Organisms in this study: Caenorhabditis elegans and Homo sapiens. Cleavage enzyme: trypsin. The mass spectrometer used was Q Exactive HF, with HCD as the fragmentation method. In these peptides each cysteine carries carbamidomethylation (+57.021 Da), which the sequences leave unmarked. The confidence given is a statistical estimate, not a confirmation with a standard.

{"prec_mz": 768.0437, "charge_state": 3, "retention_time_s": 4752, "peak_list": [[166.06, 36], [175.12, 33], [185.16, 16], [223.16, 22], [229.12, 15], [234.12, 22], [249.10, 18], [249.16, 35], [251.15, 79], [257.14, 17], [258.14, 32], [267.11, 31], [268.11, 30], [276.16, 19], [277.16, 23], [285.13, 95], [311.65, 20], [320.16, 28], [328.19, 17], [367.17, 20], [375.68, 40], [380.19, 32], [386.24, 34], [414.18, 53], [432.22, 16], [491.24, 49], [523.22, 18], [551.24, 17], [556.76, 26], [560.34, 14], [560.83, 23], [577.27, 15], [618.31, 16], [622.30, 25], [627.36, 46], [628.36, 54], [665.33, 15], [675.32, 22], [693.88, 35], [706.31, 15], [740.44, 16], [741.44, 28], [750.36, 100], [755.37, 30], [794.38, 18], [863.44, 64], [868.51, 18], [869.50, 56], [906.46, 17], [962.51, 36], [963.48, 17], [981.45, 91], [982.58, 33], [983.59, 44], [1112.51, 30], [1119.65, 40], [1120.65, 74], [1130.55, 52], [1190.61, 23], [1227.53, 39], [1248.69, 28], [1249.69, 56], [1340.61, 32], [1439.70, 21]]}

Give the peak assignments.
[(276.16, "y2"), (618.31, "y5"), (755.37, "y6"), (981.45, "y8"), (491.24, "y8++"), (1112.51, "y9"), (556.76, "y9++"), (1227.53, "y10"), (1340.61, "y11"), (1439.70, "y12"), (251.15, "b2"), (380.19, "b3"), (622.30, "b5"), (311.65, "b5++"), (750.36, "b6"), (375.68, "b6++"), (863.44, "b7"), (432.22, "b7++"), (962.51, "b8"), (1190.61, "b10"), (258.14, "y2-H2O"), (367.17, "b6-NH3++"), (223.16, "a2"), (229.12, "int ID"), (249.10, "int HE-H2O"), (267.11, "int HE"), (328.19, "int VID"), (577.27, "int PEHNV"), (706.31, "int PEHNVE")]

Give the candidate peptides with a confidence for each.
LHENQQIVIDMPEHNVEEK
Probability correct: 99%
Next best: nothing close

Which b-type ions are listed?
b2, b3, b5, b6, b7, b8 and b10.

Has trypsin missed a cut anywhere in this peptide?
No site was missed.